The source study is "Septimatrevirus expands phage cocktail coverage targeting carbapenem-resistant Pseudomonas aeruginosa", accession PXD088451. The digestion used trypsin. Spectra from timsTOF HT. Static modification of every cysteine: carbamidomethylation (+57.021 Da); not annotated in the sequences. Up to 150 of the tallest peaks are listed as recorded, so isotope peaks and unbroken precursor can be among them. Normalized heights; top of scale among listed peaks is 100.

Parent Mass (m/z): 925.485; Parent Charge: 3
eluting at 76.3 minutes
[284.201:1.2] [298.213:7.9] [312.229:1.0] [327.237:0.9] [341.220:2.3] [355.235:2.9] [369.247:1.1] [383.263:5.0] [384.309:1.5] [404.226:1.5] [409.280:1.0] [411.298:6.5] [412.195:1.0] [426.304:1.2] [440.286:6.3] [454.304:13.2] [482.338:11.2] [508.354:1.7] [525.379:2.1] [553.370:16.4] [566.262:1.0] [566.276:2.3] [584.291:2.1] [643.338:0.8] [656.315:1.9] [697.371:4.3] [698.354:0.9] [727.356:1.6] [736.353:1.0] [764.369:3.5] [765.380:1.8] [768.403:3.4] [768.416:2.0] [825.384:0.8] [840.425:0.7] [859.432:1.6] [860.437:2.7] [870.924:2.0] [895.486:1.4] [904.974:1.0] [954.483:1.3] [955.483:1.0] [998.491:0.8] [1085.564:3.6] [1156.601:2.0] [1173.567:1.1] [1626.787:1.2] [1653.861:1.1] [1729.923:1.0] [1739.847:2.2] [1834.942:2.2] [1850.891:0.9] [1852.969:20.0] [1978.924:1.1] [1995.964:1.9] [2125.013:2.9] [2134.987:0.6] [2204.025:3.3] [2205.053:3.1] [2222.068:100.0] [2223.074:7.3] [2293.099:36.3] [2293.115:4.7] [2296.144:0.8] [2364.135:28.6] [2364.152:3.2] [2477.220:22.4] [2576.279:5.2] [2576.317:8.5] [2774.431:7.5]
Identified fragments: {"404.226": "y4", "656.315": "y6", "727.356": "y7", "840.425": "y8", "954.483": "y9", "1626.787": "y15", "1739.847": "y16", "1995.964": "y18", "998.491": "y18^2", "2125.013": "y19", "2222.068": "y20", "2293.099": "y21", "2364.135": "y22", "2477.220": "y23", "2576.279": "y24", "859.432": "y24^3", "298.213": "b3", "411.298": "b4", "482.338": "b5", "553.370": "b6", "1850.891": "y17-NH3", "1978.924": "y18-NH3", "2204.025": "y20-H2O", "1173.567": "y22-H2O^2", "525.379": "a6", "2774.431": "p", "312.229": "VVI internal", "341.220": "LNL internal", "355.235": "VIAA internal", "383.263": "VVIA internal", "955.483": "y9 M+1", "2223.074": "y20 M+1"}
Proposed peptide: VVVIAAPEQQLNDAQMLNLAHDSAAR, 99%
Mods: none | Theoretical neutral mass: 2773.4181 Da | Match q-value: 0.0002 | Order not shown by the fragments: N12-L17, H21-D22, S23-R26